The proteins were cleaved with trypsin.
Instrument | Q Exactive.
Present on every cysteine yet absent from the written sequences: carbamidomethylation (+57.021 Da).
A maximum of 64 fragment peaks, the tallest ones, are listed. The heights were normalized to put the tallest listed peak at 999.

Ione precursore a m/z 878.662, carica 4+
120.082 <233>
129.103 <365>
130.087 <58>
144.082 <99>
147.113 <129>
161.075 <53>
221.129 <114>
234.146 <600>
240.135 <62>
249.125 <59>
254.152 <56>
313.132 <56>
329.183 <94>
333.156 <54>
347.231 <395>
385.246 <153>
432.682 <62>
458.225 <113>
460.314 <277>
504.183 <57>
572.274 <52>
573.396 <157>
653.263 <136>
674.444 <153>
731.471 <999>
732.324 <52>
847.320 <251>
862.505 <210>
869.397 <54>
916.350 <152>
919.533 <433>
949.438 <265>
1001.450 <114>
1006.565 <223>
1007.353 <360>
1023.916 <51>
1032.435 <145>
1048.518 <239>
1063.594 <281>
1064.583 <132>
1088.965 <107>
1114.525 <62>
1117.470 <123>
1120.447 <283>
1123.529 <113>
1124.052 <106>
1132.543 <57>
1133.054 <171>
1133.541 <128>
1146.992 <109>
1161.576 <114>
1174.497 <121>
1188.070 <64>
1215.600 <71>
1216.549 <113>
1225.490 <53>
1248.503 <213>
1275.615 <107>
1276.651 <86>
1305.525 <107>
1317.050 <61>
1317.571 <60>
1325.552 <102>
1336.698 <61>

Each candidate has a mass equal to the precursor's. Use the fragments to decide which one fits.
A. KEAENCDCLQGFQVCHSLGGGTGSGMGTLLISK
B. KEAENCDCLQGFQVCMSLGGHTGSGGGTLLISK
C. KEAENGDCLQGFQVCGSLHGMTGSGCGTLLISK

Result: A, KEAENCDCLQGFQVCHSLGGGTGSGMGTLLISK. Matched b and y ions: 27 for A, 18 for B and 10 for C.

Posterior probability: 0.99
Fragment annotation:
| m/z | ion |
|---|---|
| 147.113 | y1+ +K |
| 234.146 | y2+ +S |
| 347.231 | y3+ +I |
| 460.314 | y4+ +L |
| 573.396 | y5+ +L |
| 674.444 | y6+ +T |
| 731.471 | y7+ +G |
| 862.505 | y8+ +M |
| 919.533 | y9+ +G |
| 1006.565 | y10+ +S |
| 1063.594 | y11+ +G |
| 1132.543 | y23++ |
| 329.183 | b3+ +KEA |
| 458.225 | b4+ +E |
| 572.274 | b5+ +N |
| 847.320 | b7+ +CD |
| 1007.353 | b8+ +C |
| 504.183 | b8++ |
| 1120.447 | b9+ +L |
| 1248.503 | b10+ +Q |
| 1305.525 | b11+ +G |
| 653.263 | b11++ |
| 1032.435 | b17++ |
| 1088.965 | b18++ +L |
| 1117.470 | b19++ +G |
| 1174.497 | b21++ +GG |
| 1325.552 | b25++ |
| 129.103 | y1-H2O+ |
| 130.087 | y1-NH3+ |
| 1124.052 | y23-NH3++ |
| 1188.070 | y24-NH3++ |
| 240.135 | b2-H2O+ |
| 1023.916 | b17-NH3++ |
| 1317.050 | b25-NH3++ |
| 333.156 | int QGF |
| 385.246 | int GTLL |
| 120.082 | imm(F) |